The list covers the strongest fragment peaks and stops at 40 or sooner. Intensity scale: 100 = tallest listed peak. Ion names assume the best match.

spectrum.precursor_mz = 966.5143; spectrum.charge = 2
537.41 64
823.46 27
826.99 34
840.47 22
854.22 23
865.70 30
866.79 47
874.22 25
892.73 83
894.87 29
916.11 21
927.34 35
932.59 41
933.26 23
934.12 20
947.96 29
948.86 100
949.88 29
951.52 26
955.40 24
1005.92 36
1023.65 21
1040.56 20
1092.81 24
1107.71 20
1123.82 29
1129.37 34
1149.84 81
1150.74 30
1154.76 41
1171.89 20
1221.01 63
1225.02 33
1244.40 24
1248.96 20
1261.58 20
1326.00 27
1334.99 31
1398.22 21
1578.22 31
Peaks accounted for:
537.41: y5
892.73: y8 +LEL
1005.92: y9 +I
1092.81: y10 +S
1149.84: y11 +G
1221.01: y12 +A
1334.99: y13 +N
1578.22: y15 +NE
840.47: b9
1040.56: b11 +SI
1023.65: b11-NH3
1150.74: y11 isotope
Suggested sequence: LAGINENAGSILELFAGSR (99%)
Mods: none
Theoretical neutral mass: 1931.0112 Da
Share of listed intensity explained: 37%
Cleavages seen: 8 of 18
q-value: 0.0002
Measured neutral mass: 1931.014 Da
Order not shown by the fragments: L1-I4, N5-E6, L12-L14, F15-R19

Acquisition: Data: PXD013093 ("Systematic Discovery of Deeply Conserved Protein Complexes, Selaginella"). Species sampled: Selaginella moellendorffii. Sample conditions: run type: fraction series; material: green tissue; extract: native protein extract, size exclusion chromatography; fraction: SEC fraction 06. Enzyme used for proteolysis: trypsin. Instrument used: Orbitrap Fusion Lumos. MS2 resolution: low (0.5 m/z tolerance).